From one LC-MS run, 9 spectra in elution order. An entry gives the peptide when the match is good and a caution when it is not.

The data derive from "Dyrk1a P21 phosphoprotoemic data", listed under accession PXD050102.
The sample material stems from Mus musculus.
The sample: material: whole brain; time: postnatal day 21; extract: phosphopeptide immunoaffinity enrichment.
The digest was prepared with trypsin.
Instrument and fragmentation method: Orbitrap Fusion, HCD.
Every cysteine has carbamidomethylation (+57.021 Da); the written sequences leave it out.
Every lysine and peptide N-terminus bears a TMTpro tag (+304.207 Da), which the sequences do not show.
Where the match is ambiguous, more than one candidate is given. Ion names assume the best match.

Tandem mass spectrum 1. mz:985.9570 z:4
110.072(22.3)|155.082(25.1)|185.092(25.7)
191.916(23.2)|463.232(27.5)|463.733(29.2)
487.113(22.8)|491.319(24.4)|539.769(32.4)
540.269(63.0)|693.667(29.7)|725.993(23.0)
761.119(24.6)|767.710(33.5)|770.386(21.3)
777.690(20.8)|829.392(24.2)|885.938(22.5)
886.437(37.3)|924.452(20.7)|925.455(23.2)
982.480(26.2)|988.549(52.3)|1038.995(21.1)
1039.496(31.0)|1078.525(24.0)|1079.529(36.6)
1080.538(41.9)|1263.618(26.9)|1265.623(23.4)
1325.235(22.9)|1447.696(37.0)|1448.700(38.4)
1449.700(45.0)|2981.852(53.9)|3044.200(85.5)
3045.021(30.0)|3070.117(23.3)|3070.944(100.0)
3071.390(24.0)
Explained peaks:
770.386  y8
924.452  y10
1078.525  y12
539.769  y12²⁺
1263.618  y28-H3PO4²⁺
110.072  imm. H
925.455  y10+i
Ranked matches:
* RDSDMASHIQQPGGHGNPGPAPSPS[Phospho]PGPGPGPGASER (0.35)
* RDSDMAS[Phospho]HIQQPGGHGNPGPAPSPSPGPGPGPGASER (0.10)
* RDSDMASHIQQPGGHGNPGPAPS[Phospho]PSPGPGPGPGASER (0.10)

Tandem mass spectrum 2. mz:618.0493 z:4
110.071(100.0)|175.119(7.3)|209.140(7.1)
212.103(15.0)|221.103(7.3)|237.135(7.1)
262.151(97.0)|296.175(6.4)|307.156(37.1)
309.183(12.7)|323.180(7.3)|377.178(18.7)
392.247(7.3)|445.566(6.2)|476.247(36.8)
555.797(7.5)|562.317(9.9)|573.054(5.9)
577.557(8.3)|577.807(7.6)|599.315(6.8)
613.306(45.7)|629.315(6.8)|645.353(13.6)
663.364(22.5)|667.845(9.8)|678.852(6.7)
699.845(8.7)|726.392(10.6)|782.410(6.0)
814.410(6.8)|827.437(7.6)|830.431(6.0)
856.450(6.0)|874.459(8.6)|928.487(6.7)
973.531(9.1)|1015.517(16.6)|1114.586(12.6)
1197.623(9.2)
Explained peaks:
175.119  y1
262.151  y2
377.178  y3
476.247  y4
613.306  y5
307.156  y5²⁺
726.392  y6
827.437  y7
928.487  y8
1015.517  y9
1114.586  y10
699.845  y12²⁺
392.247  b1
1197.623  y11-CH4SO
667.845  y12-CH4SO²⁺
562.317  b3-H3PO4
663.364  b4-H3PO4
874.459  b6-H3PO4
973.531  b7-H3PO4
555.797  b8-H3PO4²⁺
629.315  b9-H3PO4²⁺
678.852  b10-H3PO4²⁺
209.140  internal-VH-CO
212.103  internal-PN
237.135  internal-VH
110.071  imm. H
Ranked matches:
* STS[Phospho]TPNVHM[Oxidation]VSTTLHVDSR (0.40)
* ST[Phospho]STPNVHM[Oxidation]VSTTLHVDSR (0.30)
* STST[Phospho]PNVHM[Oxidation]VSTTLHVDSR (0.25)
From protein: RAF proto-oncogene serine/threonine-protein kinase (Raf1, Q99N57)

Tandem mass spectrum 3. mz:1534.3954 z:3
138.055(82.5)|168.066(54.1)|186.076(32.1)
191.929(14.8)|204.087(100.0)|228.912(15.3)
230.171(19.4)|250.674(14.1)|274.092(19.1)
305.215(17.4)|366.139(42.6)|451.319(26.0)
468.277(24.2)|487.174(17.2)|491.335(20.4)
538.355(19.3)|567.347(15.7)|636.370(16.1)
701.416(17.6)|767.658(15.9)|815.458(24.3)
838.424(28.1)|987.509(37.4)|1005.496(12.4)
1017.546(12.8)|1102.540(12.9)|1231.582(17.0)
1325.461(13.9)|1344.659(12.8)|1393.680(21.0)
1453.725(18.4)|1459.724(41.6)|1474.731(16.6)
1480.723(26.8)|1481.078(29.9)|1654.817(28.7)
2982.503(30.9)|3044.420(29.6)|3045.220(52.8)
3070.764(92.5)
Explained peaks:
451.319  y1
538.355  y2
701.416  y3
815.458  y4
987.509  y6
1102.540  y7
1231.582  y8
1344.659  y9
1654.817  y12
468.277  b1
567.347  b2
3044.420  b21
636.370  b3-H3PO4
838.424  b5-H3PO4
305.215  whole tag
Ranked matches:
* YVS[Phospho]SDGTEKEEVTM[Oxidation]QGM[Oxidation]PQEPVNIEDGDNYSK (0.65)
* YVSS[Phospho]DGTEKEEVTM[Oxidation]QGM[Oxidation]PQEPVNIEDGDNYSK (0.20)
From protein: Ankyrin-2 (Ank2, Q8C8R3)

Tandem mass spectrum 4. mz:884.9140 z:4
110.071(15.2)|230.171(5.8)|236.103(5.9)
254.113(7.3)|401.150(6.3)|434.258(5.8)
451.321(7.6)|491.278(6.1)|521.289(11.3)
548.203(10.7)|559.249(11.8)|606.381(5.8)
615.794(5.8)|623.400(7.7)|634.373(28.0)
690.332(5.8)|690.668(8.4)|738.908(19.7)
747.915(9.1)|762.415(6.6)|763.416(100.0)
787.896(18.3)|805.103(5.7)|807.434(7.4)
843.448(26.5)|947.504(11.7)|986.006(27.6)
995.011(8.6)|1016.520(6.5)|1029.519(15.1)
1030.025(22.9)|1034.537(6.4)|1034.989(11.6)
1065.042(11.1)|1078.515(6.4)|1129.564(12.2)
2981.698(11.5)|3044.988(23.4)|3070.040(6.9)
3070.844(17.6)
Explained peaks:
843.448  y7
787.896  y13²⁺
1034.989  y17²⁺
690.332  y17³⁺
1078.515  y18²⁺
434.258  b1
521.289  b2
634.373  b3
763.416  b4
947.504  b6
1034.537  b7
738.908  y13-H3PO4²⁺
807.434  y14-H3PO4²⁺
986.006  y17-H3PO4²⁺
1029.519  y18-H3PO4²⁺
1065.042  y19-H3PO4²⁺
1129.564  y20-H3PO4²⁺
1016.520  b7-H2O
606.381  a3
548.203  internal-PSSM[Oxidation]E
110.071  imm. H
690.668  y17³⁺+i
1030.025  y18-H3PO4²⁺+i
Ranked matches:
* ESLEPSSM[Oxidation]EASPEMHPPTRLS[Phospho]PQQAFPR (0.80)
* ESLEPSSM[Oxidation]EASPEMHPPT[Phospho]RLSPQQAFPR (0.05)
From protein: Brain-enriched guanylate kinase-associated protein (Begain, Q68EF6)

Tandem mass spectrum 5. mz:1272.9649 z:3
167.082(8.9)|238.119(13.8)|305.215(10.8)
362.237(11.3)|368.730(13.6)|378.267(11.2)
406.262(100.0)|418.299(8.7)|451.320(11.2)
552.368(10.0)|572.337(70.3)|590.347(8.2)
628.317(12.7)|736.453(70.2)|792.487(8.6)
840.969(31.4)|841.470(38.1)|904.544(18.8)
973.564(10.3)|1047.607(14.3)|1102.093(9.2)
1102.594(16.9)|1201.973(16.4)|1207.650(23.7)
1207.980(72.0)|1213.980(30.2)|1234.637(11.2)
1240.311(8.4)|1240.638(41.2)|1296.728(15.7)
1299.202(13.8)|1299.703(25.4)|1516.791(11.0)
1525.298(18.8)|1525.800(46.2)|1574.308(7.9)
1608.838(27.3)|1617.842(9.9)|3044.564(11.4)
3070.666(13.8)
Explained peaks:
792.487  y7
1047.607  y10
840.969  y16²⁺
406.262  b1
1102.093  y22-H3PO4²⁺
1299.202  y26-H3PO4²⁺
1525.298  y30-H3PO4²⁺
572.337  b3-H3PO4
378.267  a1
1240.311  p-H3PO4³⁺
305.215  whole tag
841.470  y16²⁺+i
1102.594  y22-H3PO4²⁺+i
1299.703  y26-H3PO4²⁺+i
1525.800  y30-H3PO4²⁺+i
Ranked matches:
* TPS[Phospho]PPEEPSPLPSPTAS[Phospho]PNHTLAPASPAPVRPR (0.25)
* TPS[Phospho]PPEEPSPLPS[Phospho]PTASPNHTLAPASPAPVRPR (0.20)
* TPS[Phospho]PPEEPS[Phospho]PLPSPTASPNHTLAPASPAPVRPR (0.05)

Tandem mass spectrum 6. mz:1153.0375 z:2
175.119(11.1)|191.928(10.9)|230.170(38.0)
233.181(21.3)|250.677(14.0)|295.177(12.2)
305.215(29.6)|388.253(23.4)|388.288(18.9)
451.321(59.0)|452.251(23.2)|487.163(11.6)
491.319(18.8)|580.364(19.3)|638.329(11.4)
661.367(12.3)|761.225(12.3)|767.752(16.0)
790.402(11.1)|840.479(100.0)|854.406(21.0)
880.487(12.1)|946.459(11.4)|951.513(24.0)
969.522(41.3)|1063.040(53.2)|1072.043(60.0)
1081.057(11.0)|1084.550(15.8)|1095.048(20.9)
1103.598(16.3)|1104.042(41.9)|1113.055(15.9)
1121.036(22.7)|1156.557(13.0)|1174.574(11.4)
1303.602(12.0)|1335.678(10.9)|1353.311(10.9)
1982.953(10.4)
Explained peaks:
451.321  y1
580.364  y2
840.479  y4
969.522  y5
1084.550  y6
452.251  b1
638.329  b2
854.406  b4
951.513  y5-H2O
661.367  b3-CH4SO
790.402  b4-CH4SO
1104.042  p-H3PO4²⁺
1121.036  p-CH4SO²⁺
305.215  whole tag
Ranked matches:
* M[Oxidation]WSES[Phospho]SLDEPYEK (0.50)
* M[Oxidation]WSESS[Phospho]LDEPYEK (0.45)
From protein: FERM domain-containing protein 4A (Frmd4a, Q8BIE6)

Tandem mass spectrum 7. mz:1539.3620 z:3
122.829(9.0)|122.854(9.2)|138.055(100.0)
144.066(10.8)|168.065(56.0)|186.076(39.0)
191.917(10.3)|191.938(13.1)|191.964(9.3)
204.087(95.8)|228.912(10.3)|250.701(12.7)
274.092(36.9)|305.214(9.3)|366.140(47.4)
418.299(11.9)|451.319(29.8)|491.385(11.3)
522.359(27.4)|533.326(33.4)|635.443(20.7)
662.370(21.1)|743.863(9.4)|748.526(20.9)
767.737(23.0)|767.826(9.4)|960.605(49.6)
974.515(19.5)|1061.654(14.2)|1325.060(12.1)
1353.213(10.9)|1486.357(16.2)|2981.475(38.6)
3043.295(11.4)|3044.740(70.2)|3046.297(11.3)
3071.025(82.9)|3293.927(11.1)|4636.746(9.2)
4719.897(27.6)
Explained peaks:
451.319  y1
522.359  y2
635.443  y3
748.526  y4
960.605  y6
1061.654  y7
418.299  b1
533.326  b2
662.370  b3
974.515  b6
305.214  whole tag
Ranked matches:
* IDEPNTPY[Phospho]HNM[Oxidation]IGDDEDAYSDSEGNEVM[Oxidation]TPDILAK (0.40)
* IDEPNTPYHNM[Oxidation]IGDDEDAYS[Phospho]DSEGNEVM[Oxidation]TPDILAK (0.20)
* IDEPNTPYHNM[Oxidation]IGDDEDAYSDS[Phospho]EGNEVM[Oxidation]TPDILAK (0.15)
* IDEPNTPYHNM[Oxidation]IGDDEDAY[Phospho]SDSEGNEVM[Oxidation]TPDILAK (0.05)

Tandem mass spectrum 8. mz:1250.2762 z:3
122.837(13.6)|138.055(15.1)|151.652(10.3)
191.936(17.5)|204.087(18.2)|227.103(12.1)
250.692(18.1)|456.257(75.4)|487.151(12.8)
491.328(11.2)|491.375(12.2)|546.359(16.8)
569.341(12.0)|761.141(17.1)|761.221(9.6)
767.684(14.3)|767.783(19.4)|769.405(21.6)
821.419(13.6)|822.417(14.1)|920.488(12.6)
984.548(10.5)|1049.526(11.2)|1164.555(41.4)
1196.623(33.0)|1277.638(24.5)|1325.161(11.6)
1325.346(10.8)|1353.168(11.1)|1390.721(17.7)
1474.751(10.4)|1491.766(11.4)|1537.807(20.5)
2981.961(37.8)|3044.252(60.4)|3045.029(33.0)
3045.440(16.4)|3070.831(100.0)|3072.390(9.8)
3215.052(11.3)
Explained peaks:
456.257  y4
569.341  y5
984.548  y9
1196.623  y11
1537.807  y14
769.405  y14²⁺
546.359  b2
821.419  b4
920.488  b5
1049.526  b6
1164.555  b7
1277.638  b8
1390.721  b9
1491.766  b10
1474.751  b10-NH3
822.417  b4+i
Ranked matches:
* LQCDVEDIITPEPETS[Phospho]PPFPDLSSQLPPSR (0.80)
* LQCDVEDIITPEPET[Phospho]SPPFPDLSSQLPPSR (0.05)
From protein: Syntaxin-binding protein 5-like (Stxbp5l, Q5DQR4)

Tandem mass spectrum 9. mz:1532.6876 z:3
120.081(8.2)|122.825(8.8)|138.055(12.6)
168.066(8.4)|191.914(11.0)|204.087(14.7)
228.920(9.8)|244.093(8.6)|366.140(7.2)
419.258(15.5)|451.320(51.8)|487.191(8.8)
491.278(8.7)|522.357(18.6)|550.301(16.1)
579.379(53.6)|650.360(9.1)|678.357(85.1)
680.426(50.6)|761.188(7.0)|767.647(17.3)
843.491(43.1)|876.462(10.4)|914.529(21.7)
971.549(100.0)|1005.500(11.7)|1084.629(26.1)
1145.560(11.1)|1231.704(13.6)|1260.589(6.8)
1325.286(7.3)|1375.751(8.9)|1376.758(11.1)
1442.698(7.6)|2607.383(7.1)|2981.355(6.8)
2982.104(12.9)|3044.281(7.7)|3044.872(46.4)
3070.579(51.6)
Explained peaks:
451.320  y1
522.357  y2
579.379  y3
680.426  y4
843.491  y5
914.529  y6
971.549  y7
1084.629  y8
1231.704  y9
1375.751  y11
419.258  b1
550.301  b2
678.357  b3
876.462  b5
1005.500  b6
1145.560  b8-H3PO4
1260.589  b9-H3PO4
650.360  a3
244.093  internal-DQ
120.081  imm. F
1376.758  y11+i
Ranked matches:
* NMQPTES[Phospho]ADS[Phospho]LVEYGEGDQSIFNEDGSFIGAYTGAK (0.35)
* NMQPTES[Phospho]ADSLVEYGEGDQS[Phospho]IFNEDGSFIGAYTGAK (0.35)
* NMQPTES[Phospho]ADSLVEY[Phospho]GEGDQSIFNEDGSFIGAYTGAK (0.10)
* NMQPTESADS[Phospho]LVEYGEGDQS[Phospho]IFNEDGSFIGAYTGAK (0.05)
From protein: Neural cell adhesion molecule L1-like protein (Chl1, P70232)